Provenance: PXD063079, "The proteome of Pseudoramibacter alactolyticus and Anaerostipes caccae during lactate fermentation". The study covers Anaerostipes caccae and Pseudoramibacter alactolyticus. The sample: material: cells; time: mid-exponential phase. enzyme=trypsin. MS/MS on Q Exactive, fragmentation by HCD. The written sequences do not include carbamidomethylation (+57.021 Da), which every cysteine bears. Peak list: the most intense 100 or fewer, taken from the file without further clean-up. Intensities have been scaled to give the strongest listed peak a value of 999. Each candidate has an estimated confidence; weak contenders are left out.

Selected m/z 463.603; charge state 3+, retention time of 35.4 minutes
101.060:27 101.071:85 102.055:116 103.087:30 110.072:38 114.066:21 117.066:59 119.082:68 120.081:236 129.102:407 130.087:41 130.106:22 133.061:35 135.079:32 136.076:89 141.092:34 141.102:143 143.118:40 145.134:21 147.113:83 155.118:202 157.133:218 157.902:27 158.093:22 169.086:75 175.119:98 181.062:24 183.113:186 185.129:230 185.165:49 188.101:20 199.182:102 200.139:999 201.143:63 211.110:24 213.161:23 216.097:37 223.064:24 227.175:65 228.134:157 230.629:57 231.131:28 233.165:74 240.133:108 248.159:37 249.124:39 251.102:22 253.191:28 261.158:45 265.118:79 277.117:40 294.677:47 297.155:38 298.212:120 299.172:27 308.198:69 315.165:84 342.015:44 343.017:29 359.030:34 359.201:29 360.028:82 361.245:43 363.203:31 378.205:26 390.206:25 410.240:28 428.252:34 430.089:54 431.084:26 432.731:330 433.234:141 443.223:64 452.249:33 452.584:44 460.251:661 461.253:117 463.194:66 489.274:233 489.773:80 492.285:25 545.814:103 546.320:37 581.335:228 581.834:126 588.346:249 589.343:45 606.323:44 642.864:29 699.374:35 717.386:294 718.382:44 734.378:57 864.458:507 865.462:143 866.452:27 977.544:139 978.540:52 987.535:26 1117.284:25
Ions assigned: y1+ = 175.119 | y3+ = 363.203 | y4+ = 460.251 | y4++ = 230.629 | y5+ = 588.346 | y5++ = 294.677 | y6+ = 717.386 | y6++ = 359.201 | y7+ = 864.458 | y7++ = 432.731 | y8+ = 977.544 | y8++ = 489.274 | y9++ = 545.814 | y10++ = 581.335 | b2+ = 228.134 | b3+ = 299.172 | y1-NH3+ = 158.093 | y4-NH3+ = 443.223 | y6-H2O+ = 699.374 | b2-NH3+ = 211.110 | a2+ = 200.139 | int. IA-CO = 157.133 | int. IA = 185.129 | int. LI-CO = 199.182 | int. LI = 227.175 | int. IF-CO = 233.165 | int. FE-CO = 249.124 | int. IF = 261.158 | int. FE = 277.117 | int. IAL = 298.212 | imm E = 102.055 | imm F = 120.081 | a2+ M+1 = 201.143 | y4++ M+1 = 231.131 | y7++ M+1 = 433.234 | y4+ M+1 = 461.253 | y8++ M+1 = 489.773 | y9++ M+1 = 546.320 | y10++ M+1 = 581.834 | y7+ M+1 = 865.462 | y8+ M+1 = 978.540
Putative peptide: NIALIFEKPSTR
Probability correct: 0.99
Close rivals: none
PTMs: none | Calculated monoisotopic mass: 1387.7823 Da | Backbone bonds with an ion: 9 of 11 | Species: Anaerostipes caccae | Stretches of unproven order: N1-I2, S10-T11